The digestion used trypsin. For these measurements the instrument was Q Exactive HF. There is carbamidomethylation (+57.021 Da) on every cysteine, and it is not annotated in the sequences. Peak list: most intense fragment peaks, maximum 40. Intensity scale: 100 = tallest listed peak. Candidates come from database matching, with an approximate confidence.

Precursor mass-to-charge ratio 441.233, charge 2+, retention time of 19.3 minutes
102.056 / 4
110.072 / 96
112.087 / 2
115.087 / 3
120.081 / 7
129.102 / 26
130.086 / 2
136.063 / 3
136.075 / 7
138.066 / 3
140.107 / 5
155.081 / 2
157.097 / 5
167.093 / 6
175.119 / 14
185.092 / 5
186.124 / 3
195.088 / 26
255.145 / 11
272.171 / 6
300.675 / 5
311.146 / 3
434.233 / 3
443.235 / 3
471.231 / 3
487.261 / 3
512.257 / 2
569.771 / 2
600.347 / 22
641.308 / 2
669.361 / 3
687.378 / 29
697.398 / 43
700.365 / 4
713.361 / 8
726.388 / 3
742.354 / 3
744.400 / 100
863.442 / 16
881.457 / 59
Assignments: y7 at 744.400; imm H at 110.072; precursor at 881.457; y6 at 687.378; b2 at 195.088; y5 at 600.347; y1 at 175.119; y2-NH3 at 255.145; a2 at 167.093; y2 at 272.171; y5^2 at 300.675; y4 at 487.261; y7-H2O at 726.388; y6-H2O at 669.361; imm R-NH3 at 112.087
Candidate: HGSINTPR (0.99)
Modified residues: none
Chemical formula: C36H60N14O12
Monoisotopic mass: 880.4515 Da
Matched intensity: 70%
Bonds covered: 6 of 7
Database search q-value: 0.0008
Residues the ladder does not order: N5-T6